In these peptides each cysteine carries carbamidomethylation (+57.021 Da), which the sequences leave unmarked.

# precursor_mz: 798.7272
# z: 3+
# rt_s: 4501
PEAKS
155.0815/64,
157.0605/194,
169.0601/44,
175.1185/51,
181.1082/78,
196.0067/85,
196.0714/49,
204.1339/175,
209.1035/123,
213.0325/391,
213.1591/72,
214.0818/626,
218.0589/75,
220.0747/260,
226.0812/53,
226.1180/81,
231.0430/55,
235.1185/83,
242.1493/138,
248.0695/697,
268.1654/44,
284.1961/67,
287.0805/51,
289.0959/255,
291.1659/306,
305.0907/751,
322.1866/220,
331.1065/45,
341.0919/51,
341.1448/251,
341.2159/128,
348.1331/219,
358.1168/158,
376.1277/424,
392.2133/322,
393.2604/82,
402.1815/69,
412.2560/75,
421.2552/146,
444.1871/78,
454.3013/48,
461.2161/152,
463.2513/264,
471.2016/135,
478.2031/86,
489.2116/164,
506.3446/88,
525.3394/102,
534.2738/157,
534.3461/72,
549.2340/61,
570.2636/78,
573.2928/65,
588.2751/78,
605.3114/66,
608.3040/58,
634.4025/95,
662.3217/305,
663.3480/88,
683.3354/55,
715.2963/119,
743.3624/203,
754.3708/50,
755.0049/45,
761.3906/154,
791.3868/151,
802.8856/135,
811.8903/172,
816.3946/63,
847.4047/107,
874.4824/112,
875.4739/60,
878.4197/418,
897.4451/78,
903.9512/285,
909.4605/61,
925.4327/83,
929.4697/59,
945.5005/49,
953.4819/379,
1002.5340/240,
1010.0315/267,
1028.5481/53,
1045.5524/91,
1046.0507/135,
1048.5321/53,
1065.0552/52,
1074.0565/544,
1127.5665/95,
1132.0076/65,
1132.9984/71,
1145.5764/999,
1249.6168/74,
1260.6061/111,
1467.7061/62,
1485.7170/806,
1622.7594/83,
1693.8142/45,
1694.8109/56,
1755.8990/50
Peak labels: 155.0815 (int. PG) | 181.1082 (int. AH-CO) | 204.1339 (y2) | 209.1035 (int. AH) | 213.1591 (int. LV) | 218.0589 (int. CG) | 220.0747 (a2) | 226.1180 (int. PQ) | 235.1185 (int. HP) | 242.1493 (int. GAL) | 248.0695 (b2) | 268.1654 (int. PGL) | 284.1961 (int. ALV) | 287.0805 (b3-H2O) | 289.0959 (int. CGA) | 291.1659 (y3) | 305.0907 (b3) | 322.1866 (int. IAH) | 341.1448 (int. PQD) | 341.2159 (int. GALV) | 348.1331 (a4) | 358.1168 (b4-H2O) | 376.1277 (b4) | 392.2133 (y4) | 402.1815 (int. CGAL) | 421.2552 (int. VIAH) | 461.2161 (a5) | 463.2513 (y5) | 471.2016 (b5-H2O) | 478.2031 (int. HPQD) | 489.2116 (b5) | 570.2636 (b6-H2O) | 573.2928 (y13²⁺) | 588.2751 (b6) | 608.3040 (int. PQDPGL) | 743.3624 (y16²⁺) | 791.3868 (y9) | 802.8856 (y17-H2O²⁺) | 811.8903 (y17²⁺) | 847.4047 (y18²⁺) | 878.4197 (y10) | 903.9512 (y19²⁺) | 909.4605 (b9) | 953.4819 (y20²⁺) | 1010.0315 (y21²⁺) | 1045.5524 (y22²⁺) | 1046.0507 (y22²⁺ M+1) | 1048.5321 (y12) | 1065.0552 (y23-H2O²⁺) | 1074.0565 (y23²⁺) | 1127.5665 (y13-H2O) | 1145.5764 (y13) | 1260.6061 (y14) | 1467.7061 (y16-H2O) | 1485.7170 (y16) | 1693.8142 (y18) | 1694.8109 (y18 M+1)
Peptide call: SCGALVIAHPQDPGLSEGAAATSGK
Certainty: 0.99
Mods: only the fixed ones; Elemental formula: C100H164N30O36S; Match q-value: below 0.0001; Protein's organism: Ruegeria pomeroyi; Order taken from the database: S1-C2, P10-Q11, G14-L15, E17-A20, G24-K25

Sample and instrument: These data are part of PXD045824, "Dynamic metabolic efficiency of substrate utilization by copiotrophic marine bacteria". Species listed for the study: Alteromonas macleodii and Ruegeria pomeroyi DSS-3. Sample details: strain: DSS-3; material: cells; medium: acetate. Cleaved with trypsin. Source instrument: Orbitrap Fusion.